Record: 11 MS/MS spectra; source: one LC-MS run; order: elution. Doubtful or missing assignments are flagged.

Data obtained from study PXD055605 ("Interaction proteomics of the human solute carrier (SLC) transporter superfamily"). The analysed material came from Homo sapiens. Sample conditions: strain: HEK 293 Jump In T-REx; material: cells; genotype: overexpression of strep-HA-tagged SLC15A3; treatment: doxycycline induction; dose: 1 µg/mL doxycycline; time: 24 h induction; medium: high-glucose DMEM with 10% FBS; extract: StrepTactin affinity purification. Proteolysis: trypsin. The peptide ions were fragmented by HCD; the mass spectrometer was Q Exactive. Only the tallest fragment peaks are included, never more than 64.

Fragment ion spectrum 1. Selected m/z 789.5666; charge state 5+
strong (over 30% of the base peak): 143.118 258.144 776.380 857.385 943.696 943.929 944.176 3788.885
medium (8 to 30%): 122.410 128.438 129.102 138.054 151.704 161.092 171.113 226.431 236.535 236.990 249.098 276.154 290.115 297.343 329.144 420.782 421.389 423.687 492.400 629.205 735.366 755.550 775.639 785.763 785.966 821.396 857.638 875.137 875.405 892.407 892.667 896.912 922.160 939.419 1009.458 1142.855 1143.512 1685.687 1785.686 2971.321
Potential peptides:
  GLSTSASEEANKNPHANEFTSQGDRPPGNTAENKEEK with an M+2 precursor	15%
  GLSTSASEEAN(+0.98)KNPHANEFTSQGDRPPGNTAENKEEK with an M+1 precursor	15%
  GLSTSASEEANKNPHAN(+0.98)EFTSQGDRPPGNTAENKEEK with an M+1 precursor	15%
  GLSTSASEEANKN(+0.98)PHANEFTSQGDRPPGNTAENKEEK with an M+1 precursor	15%
Deamidation and a 13C precursor both add about 1 Da.
Measured neutral mass: 3942.797 Da (M+2 peak)
Identified fragments (top candidate): y1-H2O (129.102), a2 (143.118), b2 (171.113), b3 (258.144), y2 (276.154), y13^2 (735.366), y6 (776.380), precursor-NH3^5 (785.763), precursor-NH3^5 13C (785.966), y15^2 (821.396)

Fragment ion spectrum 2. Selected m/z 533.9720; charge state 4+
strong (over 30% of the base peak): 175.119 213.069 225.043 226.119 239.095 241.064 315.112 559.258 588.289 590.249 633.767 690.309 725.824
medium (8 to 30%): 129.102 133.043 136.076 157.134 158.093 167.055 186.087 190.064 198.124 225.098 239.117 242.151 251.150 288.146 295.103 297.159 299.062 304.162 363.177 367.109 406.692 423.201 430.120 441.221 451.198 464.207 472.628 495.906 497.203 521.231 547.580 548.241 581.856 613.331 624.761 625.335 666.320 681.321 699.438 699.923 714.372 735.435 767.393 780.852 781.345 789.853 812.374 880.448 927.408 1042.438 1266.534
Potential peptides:
  C(+39.99)PGC(+57.02)PQALSHDDSHFHER	70%
Measured neutral mass: 2131.859 Da
Identified fragments: imm. C(cam) (133.043), y1-NH3 (158.093), y1 (175.119), int(PQ-CO) (198.124), a2 (213.069), int(SH) (225.098), int(PQ) (226.119), b2 (241.064), y2 (304.162), int(PGC(+57.02)) (315.112), y5^2 (363.177), y6^2 (406.692), y3 (441.221), y7^2 (464.207), y14^3 (559.258), y4 (588.289), y9^2 (590.249), y10-H2O^2 (624.761), y10^2 (633.767), y11^2 (690.309), y12^2 (725.824), y13-H2O^2 (780.852), y13-NH3^2 (781.345), y13^2 (789.853), y6 (812.374), y7 (927.408), y8 (1042.438), y10 (1266.534)

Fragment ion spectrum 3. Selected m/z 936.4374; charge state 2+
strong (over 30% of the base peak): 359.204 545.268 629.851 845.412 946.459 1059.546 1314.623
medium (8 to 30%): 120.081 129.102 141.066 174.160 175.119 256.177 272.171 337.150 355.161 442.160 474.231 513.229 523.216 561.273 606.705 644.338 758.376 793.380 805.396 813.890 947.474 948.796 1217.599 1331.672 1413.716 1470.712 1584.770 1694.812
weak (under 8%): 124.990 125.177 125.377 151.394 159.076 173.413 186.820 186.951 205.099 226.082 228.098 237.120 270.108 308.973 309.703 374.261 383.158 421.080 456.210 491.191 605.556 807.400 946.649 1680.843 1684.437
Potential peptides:
  GTENGVN(-17.03)GTLTSNVADSPR	60%
  GTEN(-17.03)GVNGTLTSNVADSPR	10%
Localization is not certain.
Measured neutral mass: 1870.860 Da
Identified fragments (top candidate): b2-H2O (141.066), b2 (159.076), y1 (175.119), b3-H2O (270.108), y2 (272.171), int(VN(-17.03)GT) (355.161), y3 (359.204), b5-NH3 (442.160), y4 (474.231), y5 (545.268), y6 (644.338), y7 (758.376), y8 (845.412), y9 (946.459), y10 (1059.546), y12 (1217.599), y13 (1314.623), y15 (1470.712), y16 (1584.770)

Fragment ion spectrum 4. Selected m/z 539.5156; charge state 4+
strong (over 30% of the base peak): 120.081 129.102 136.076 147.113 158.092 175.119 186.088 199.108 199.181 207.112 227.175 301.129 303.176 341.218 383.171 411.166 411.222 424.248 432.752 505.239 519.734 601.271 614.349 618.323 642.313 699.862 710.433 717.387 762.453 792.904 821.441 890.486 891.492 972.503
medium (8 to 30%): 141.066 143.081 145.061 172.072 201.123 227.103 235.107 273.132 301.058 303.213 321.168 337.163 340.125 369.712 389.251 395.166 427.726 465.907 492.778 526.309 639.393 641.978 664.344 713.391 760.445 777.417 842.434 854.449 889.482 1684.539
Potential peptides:
  YHEESIHAAYVHVIENSR with an M+1 precursor	99%
Mods: none; Measured neutral mass: 2154.033 Da (M+1 peak); Order not fixed by the main ion series: Y1-H2, E3-I6, H7-A9, E15-S17
Identified fragments: imm. Y (136.076), y1-NH3 (158.092), y1 (175.119), a2 (273.132), b2 (301.129), y7^2 (427.726), y12^3 (465.907), y4 (505.239), b9^2 (519.734), b10^2 (601.271), y5 (618.323), y6 (717.387), y7 (854.449)

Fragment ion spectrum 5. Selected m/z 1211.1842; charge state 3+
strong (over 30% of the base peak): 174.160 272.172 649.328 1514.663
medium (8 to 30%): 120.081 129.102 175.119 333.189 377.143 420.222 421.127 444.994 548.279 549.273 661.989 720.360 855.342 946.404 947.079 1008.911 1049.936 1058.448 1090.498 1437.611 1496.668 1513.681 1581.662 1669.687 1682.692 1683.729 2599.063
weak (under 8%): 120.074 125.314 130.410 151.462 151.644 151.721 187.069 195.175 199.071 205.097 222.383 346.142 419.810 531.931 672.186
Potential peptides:
  SYYGSYYRGLGYGC(+57.02)GGFGGLGYGYGC(+57.02)GC(+57.02)GSFRR	30%
  DAGYEYLC(+57.02)IDDC(+57.02)WM(+15.99)APQRDSEGRLQADPQR	20%
The evidence is split between these peptides.
Measured neutral mass: 3630.531 Da
Identified fragments (top candidate): imm. F (120.081), y1 (175.119), b17-NH3^2 (946.404), y31-NH3^2 (1682.692)

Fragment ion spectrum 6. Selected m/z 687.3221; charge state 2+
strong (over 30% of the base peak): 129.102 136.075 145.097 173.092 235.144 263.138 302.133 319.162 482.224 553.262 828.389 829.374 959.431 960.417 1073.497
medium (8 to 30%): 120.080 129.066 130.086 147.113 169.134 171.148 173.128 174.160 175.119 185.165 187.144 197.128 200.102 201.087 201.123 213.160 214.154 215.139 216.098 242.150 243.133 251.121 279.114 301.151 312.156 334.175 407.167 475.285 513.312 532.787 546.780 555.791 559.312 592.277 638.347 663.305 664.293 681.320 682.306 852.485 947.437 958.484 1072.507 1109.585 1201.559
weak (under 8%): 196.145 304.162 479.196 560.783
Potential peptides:
  TAQ(+0.98)IMFQAYGDK	75%
  TAQIMFQ(+0.98)AYGDK	20%
Localization is not certain.
Measured neutral mass: 1372.630 Da
Identified fragments (top candidate): imm. F (120.080), y1-H2O (129.102), y1-NH3 (130.086), imm. Y (136.075), a2 (145.097), y1 (147.113), b2 (173.092), int(QA) (200.102), int(AQ(+0.98)) (201.087), int(Q(+0.98)I-CO) (215.139), int(Q(+0.98)I) (243.133), y3-H2O (301.151), b3 (302.133), y3 (319.162), y4 (482.224), y5 (553.262), y10-H2O^2 (592.277), y6-H2O (663.305), y6-NH3 (664.293), y6 (681.320), y7 (828.389), y8 (959.431), y9 (1072.507), y10 (1201.559)

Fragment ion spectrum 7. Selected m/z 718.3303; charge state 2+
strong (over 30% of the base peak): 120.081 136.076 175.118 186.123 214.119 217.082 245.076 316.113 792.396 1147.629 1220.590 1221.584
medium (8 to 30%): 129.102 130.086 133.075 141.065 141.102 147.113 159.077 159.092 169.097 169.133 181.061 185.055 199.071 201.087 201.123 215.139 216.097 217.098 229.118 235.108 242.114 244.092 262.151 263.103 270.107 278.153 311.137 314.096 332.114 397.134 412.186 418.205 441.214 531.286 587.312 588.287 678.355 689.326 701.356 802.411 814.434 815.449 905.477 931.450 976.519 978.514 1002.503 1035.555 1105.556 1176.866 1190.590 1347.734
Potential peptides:
  DESTAEITFYMK with an M+1 precursor	99%
Mods: none; Measured neutral mass: 1434.646 Da (M+1 peak); Order not fixed by the main ion series: D1-E2
Identified fragments: imm. F (120.081), y1-H2O (129.102), y1-NH3 (130.086), imm. Y (136.076), y1 (147.113), a2 (217.082), b2 (245.076), y2 (278.153), b3-H2O (314.096), b3 (332.114), int(TFY) (412.186), y3 (441.214), y4 (588.287), y5 (689.326), y6 (802.411), y7 (931.450), y8 (1002.503), y10 (1190.590)

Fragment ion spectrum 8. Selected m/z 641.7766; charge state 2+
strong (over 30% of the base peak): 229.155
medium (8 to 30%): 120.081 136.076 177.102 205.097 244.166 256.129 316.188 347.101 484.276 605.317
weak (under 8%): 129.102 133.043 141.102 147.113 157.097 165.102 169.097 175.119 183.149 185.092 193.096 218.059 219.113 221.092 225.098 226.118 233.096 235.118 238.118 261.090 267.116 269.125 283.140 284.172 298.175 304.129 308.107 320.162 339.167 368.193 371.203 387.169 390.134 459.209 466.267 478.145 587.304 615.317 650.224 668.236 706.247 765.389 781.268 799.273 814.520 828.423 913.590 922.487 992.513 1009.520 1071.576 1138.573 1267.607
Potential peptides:
  SSFC(+57.02)GEMPASPL	80%
Measured neutral mass: 1281.539 Da
Identified fragments: imm. F (120.081), imm. C(cam) (133.043), int(PA-CO) (141.102), int(SP-CO) (157.097), int(PA) (169.097), int(SP) (185.092), int(C(+57.02)G) (218.059), y2 (229.155), int(EM-CO) (233.096), int(PAS-H2O) (238.118), int(PAS) (256.129), int(EM) (261.090), y3-H2O (298.175), b3-H2O (304.129), int(FC(+57.02)) (308.107), y3 (316.188), int(C(+57.02)GE) (347.101), int(MPAS) (387.169), y5-H2O (466.267), int(C(+57.02)GEM) (478.145), y5 (484.276), y6 (615.317), b6-H2O (650.224), b6 (668.236), b7-H2O (781.268), b7 (799.273)

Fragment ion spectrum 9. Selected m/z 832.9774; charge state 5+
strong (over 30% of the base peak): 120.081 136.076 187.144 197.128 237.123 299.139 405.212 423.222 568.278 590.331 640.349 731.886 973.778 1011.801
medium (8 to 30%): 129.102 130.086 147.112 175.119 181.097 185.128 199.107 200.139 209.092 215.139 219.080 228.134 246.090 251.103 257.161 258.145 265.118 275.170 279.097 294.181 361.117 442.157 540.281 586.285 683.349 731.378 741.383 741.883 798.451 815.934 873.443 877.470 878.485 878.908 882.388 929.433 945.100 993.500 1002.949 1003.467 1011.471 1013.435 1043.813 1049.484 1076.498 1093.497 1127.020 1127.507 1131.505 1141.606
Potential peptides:
  EPLTYYDMNLSAQDHQTFFTC(+57.02)DSDHLRPADAIMQK with an M+2 precursor	65%
  EPLTYYDMN(+0.98)LSAQDHQTFFTC(+57.02)DSDHLRPADAIMQK with an M+1 precursor	15%
Deamidation and a 13C precursor both add about 1 Da.
Measured neutral mass: 4159.851 Da (M+2 peak)
Identified fragments (top candidate): imm. F (120.081), y1-H2O (129.102), y1-NH3 (130.086), imm. Y (136.076), y1 (147.112), int(AI) (185.128), int(LT-CO) (187.144), int(LT-H2O) (197.128), a2 (199.107), int(NL-CO) (200.139), b2-H2O (209.092), int(LT) (215.139), int(NL) (228.134), int(TY-CO) (237.123), int(MN) (246.090), int(YD-CO) (251.103), y2-H2O (257.161), y2-NH3 (258.145), int(TY) (265.118), y2 (275.170), int(YD) (279.097), int(DMN) (361.117), b4-H2O (423.222), int(YYD) (442.157), y5 (590.331), y11^2 (640.349), y13^2 (741.383), y13^2 13C (741.883), y8 (873.443), y15^2 (878.908), b7 (882.388), y16^2 (929.433), y25^3 (973.778), y26^3 (1011.471), y26^3 13C (1011.801), b8 (1013.435), y27^3 (1049.484), y18^2 (1076.498), y19^2 (1127.020), y29^3 (1131.505)

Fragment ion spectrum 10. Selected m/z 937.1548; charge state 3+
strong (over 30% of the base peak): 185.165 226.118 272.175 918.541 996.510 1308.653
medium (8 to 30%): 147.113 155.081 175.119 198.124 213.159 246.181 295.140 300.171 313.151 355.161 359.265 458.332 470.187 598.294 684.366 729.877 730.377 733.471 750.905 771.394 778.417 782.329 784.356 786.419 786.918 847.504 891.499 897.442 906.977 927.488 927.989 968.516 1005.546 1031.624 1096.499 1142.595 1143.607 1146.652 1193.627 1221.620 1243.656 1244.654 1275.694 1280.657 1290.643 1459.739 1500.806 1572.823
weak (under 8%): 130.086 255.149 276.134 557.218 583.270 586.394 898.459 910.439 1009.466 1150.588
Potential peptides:
  VLADERSPQPGASPQEDIANFQVLVK with an M+1 precursor	99%
Mods: none; Measured neutral mass: 2808.443 Da (M+1 peak); Order not fixed by the main ion series: V1-L2, A3-R6, P8-Q9, P10-G11, P14-Q15, N20-F21
Identified fragments: y1-NH3 (130.086), y1 (147.113), int(PG) (155.081), a2 (185.165), int(PQ-CO) (198.124), b2 (213.159), int(PQ) (226.118), y2 (246.181), int(FQ) (276.134), int(SPQ-H2O) (295.140), int(SPQ) (313.151), int(PQE) (355.161), y3 (359.265), y4 (458.332), int(PQED) (470.187), int(PQEDI) (583.270), y5 (586.394), b6 (684.366), y13^2 (750.905), b7 (771.394), y7 (847.504), y17-NH3^2 (898.459), y17^2 (906.977), y8 (918.541), a9 (968.516), b9 (996.510), y9 (1031.624), y10 (1146.652), b11 (1150.588), a12 (1193.627), b12 (1221.620), y11 (1275.694), a13 (1280.657), b13-H2O (1290.643), b13 (1308.653), y13 (1500.806)

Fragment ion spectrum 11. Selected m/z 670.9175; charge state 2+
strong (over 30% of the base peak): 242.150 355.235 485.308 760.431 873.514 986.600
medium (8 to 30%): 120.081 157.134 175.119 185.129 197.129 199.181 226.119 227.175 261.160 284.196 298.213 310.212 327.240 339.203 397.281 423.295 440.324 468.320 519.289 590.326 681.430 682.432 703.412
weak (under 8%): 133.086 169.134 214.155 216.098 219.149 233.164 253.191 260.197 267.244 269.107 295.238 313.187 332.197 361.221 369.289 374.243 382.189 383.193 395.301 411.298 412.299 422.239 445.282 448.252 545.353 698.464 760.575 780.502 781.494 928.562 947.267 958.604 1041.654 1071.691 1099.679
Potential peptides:
  AGLLLLGLAASSVR	99%
Mods: none; Measured neutral mass: 1339.820 Da; Order not fixed by the main ion series: A1-L3, S12-V13
Identified fragments: int(LA-CO) (157.134), y1 (175.119), int(LA) (185.129), int(LL-CO) (199.181), a3 (214.155), int(LL) (227.175), b3 (242.150), int(GLL) (284.196), int(GLAA) (313.187), a4 (327.240), b4 (355.235), y3 (361.221), int(GLLL) (397.281), a5 (440.324), y4 (448.252), b5 (468.320), y5 (519.289), y6 (590.326), y7 (703.412), y8 (760.431), y9 (873.514), y10 (986.600), y11 (1099.679)